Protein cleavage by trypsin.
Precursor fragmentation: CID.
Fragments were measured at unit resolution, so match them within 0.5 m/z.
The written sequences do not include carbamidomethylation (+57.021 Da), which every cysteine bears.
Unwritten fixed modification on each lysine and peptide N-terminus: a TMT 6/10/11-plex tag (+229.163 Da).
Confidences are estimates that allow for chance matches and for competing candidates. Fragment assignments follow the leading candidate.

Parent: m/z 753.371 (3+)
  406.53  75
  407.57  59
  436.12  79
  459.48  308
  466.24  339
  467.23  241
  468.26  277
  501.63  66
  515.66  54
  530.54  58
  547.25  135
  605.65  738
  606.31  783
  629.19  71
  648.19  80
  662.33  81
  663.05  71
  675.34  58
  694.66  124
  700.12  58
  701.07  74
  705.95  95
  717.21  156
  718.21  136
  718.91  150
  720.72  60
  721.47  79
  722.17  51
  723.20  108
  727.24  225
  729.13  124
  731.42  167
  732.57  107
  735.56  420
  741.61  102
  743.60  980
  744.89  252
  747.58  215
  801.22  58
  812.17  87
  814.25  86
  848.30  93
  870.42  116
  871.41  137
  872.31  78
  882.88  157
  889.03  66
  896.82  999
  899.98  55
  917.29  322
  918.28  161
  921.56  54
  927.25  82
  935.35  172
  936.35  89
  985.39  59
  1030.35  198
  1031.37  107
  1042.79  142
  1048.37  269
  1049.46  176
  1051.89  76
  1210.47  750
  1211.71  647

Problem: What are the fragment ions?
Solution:
m/z 1210.47: y10
m/z 605.65: y10²⁺
m/z 917.29: b7-H2O
m/z 1048.37: b8
m/z 747.58: p-H2O³⁺
m/z 1030.35: b8-H2O
m/z 1049.46: b8+i
m/z 935.35: b7
m/z 918.28: b7-H2O+i
m/z 717.21: b5-H2O
m/z 1042.79: b17²⁺
m/z 547.25: b3
m/z 1031.37: b8-H2O+i
m/z 705.95: y12²⁺
m/z 848.30: b6
m/z 936.35: b7+i
m/z 812.17: y6
m/z 927.25: y7
m/z 662.33: y11²⁺
m/z 648.19: b4
m/z 406.53: y6²⁺
m/z 675.34: y5
m/z 921.56: b15²⁺

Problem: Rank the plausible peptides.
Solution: DSDTSISIPSVDHEELER 99%

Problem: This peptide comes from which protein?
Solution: Isoform 12 of Potassium voltage-gated channel subfamily KQT member 2 (Kcnq2, Q9Z351-12), residues 781 to 798 (shared; other genes: 3).

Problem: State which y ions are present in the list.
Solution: y5, y6, y7, y10, y11 and y12.

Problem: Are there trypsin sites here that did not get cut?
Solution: None.

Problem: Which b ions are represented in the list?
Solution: b3, b4, b6, b7, b8, b15 and b17.